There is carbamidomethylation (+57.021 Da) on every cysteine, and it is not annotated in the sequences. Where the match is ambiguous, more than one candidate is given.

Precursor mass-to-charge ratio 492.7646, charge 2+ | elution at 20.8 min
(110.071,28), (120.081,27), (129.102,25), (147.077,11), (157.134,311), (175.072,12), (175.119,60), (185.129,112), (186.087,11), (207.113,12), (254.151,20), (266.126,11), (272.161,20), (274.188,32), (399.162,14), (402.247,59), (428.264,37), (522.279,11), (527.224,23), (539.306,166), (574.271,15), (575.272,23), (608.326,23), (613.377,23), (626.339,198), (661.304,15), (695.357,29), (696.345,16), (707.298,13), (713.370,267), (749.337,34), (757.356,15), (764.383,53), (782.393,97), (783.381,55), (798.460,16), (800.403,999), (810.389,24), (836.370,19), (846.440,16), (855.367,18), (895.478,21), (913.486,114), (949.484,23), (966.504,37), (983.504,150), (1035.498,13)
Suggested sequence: ALSSSHQVR, firm, 99%
Mods: none; Matched intensity: 81%; Protein match: Uncharacterized protein (g.33059, A0A1B6FP92); Residues: 301-309; Measured neutral mass: 983.515 Da; Order not fixed by the main ion series: none
Fragment matches: imm H 110.071 | internal SS-CO 147.077 | a2 157.134 | internal SS 175.072 | y1 175.119 | b2 185.129 | b3-H2O 254.151 | internal HQ 266.126 | b3 272.161 | y2 274.188 | internal SSSH 399.162 | y3 402.247 | y4-NH3 522.279 | y4 539.306 | y5-H2O 608.326 | y5 626.339 | y6-H2O 695.357 | y6-NH3 696.345 | y6 713.370 | y7-H2O 782.393 | y7-NH3 783.381 | y7 800.403 | y8-H2O 895.478 | y8 913.486

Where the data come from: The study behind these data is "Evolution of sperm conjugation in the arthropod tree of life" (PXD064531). The sample: organism: Cuerna striata; material: spermatostyles (pooled from several males); extract: SDS-PAGE gel slice, in-gel tryptic digest; fraction: gel slice 2. Enzyme: trypsin. Acquisition instrument: Orbitrap Fusion Lumos.